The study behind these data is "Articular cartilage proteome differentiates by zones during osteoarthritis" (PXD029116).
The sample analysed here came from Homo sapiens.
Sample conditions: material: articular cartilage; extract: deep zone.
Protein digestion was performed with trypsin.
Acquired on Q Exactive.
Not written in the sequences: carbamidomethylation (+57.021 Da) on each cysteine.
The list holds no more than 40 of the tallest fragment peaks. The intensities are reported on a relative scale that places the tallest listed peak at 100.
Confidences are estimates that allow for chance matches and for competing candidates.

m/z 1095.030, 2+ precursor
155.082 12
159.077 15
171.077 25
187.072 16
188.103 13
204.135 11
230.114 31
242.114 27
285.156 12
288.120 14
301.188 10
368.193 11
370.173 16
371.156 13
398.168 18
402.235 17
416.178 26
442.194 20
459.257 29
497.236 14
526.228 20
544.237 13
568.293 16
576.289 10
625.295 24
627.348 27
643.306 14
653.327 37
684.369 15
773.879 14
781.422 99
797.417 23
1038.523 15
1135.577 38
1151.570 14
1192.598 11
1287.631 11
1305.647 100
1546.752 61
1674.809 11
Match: GETGAVGAP(ox)GAP(ox)GPP(ox)GSPGPAGPTGK (low, 60%) / GETGAVGAP(ox)GAP(ox)GPPGSP(ox)GPAGPTGK (very low, 15%) / another sequence or form (very low, 25%)
The peaks do not settle the modification site.
Precursor neutral mass: 2188.045 Da
Interpreted peaks under the best match: GP internal (155.082); a2 (159.077); P(ox)G internal (171.077); b2 (187.072); y2 (204.135); TGA internal (230.114); GAP(ox) internal (242.114); GAVG internal (285.156); b3 (288.120); b5-H2O (398.168); y4 (402.235); b5 (416.178); y5 (459.257); b6-H2O (497.236); y13++ (568.293); b8-H2O (625.295); y7 (627.348); b8 (643.306); y15++ (653.327); y8 (684.369); y18++ (773.879); y9 (781.422); y12 (1038.523); y13 (1135.577); y14 (1192.598); y15-H2O (1287.631); y15 (1305.647); y18 (1546.752); y20 (1674.809)